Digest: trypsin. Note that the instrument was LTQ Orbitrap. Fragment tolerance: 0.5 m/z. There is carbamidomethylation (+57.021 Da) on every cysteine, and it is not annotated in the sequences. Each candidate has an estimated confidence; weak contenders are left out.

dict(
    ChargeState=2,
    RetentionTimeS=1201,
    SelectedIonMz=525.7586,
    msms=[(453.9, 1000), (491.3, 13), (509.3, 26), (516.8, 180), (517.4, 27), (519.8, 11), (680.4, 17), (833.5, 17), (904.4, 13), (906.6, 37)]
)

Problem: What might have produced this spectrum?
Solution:
  GSPEYDALAK (0.99)

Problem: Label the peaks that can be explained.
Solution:
453.9	y8^2
516.8	precursor-18^2
517.4	y5
833.5	b8
904.4	b9
906.6	y8

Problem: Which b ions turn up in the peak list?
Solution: b8 and b9.

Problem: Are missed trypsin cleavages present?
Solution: There are none.

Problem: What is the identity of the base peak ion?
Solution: The identity of the m/z 453.9 peak is y8^2: the last 8 residues (PEYDALAK), charge 2+.